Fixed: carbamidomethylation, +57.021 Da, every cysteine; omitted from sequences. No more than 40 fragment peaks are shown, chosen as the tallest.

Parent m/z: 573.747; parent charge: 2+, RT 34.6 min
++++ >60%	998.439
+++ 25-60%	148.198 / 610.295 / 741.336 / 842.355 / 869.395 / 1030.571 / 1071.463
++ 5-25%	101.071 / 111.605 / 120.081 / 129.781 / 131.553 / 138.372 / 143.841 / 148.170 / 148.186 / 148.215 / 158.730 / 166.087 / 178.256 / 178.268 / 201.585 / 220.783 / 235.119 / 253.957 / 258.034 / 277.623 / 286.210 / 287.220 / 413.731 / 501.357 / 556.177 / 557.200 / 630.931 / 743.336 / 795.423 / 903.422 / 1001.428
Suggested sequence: ETQPHMQEF
P(correct): 0.99
Mods: none
Theoretical neutral mass: 1145.4812 Da
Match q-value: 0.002
Protein match: Prolyl 3-hydroxylase 1 (P3H1, Q32P28)
Location: 201-209
Taxon: Homo sapiens
Residues whose order the peaks leave open: T2-H5
Assignments:
166.087 y1
1001.428 z8
610.295 c5
741.336 c6
869.395 c7
998.439 c8
101.071 immonium Q
120.081 immonium F

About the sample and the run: Derived from Homo sapiens. The analysis was done without digesting the sample with a protease. The peptide ions were fragmented by EThcD; the mass spectrometer was Orbitrap Fusion Lumos.